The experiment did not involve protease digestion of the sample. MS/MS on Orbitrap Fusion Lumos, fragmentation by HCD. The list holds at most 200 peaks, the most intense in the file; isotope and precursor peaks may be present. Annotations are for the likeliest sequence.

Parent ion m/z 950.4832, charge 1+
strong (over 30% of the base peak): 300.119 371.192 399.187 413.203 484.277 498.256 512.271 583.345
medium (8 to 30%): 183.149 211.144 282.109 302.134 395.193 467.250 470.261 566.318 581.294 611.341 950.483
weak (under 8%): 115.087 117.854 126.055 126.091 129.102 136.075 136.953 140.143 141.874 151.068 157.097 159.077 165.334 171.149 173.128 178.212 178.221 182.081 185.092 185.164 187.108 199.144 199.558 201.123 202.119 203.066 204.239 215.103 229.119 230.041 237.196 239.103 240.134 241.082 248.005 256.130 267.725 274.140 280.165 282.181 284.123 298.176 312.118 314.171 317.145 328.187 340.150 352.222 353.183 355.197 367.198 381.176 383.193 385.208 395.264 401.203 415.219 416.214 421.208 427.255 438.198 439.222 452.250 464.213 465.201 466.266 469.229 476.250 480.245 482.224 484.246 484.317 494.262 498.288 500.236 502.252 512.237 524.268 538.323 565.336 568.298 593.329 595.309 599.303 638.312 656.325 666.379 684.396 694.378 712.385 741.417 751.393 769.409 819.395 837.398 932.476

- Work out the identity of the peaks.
    182.081 y1 +Y
  239.103 y2 +G
  340.150 y3 +T
  439.222 y4 +V
  837.398 y8
  211.144 b2 +LP
  298.176 b3 +S
  413.203 b4 +D
  512.271 b5 +V
  611.341 b6 +V
  712.385 b7 +T
  769.409 b8 +G
  421.208 y4-H2O
  819.395 y8-H2O
  395.193 b4-H2O
  494.262 b5-H2O
  593.329 b6-H2O
  694.378 b7-H2O
  751.393 b8-H2O
  183.149 a2
  385.208 a4
  484.277 a5
  583.345 a6
  684.396 a7
  741.417 a8
  932.476 prec-H2O
  950.483 prec
  282.109 int. PSD-H2O
  284.123 int. SDV-H2O
  300.119 int. PSD
  302.134 int. SDV
  314.171 int. DVV
  399.187 int. PSDV
  401.203 int. SDVV
  415.219 int. DVVT
  498.256 int. PSDVV
  599.303 int. PSDVVT
  136.075 Imm-Y

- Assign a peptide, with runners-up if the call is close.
  LPSDVVTGY
Conf.: 0.99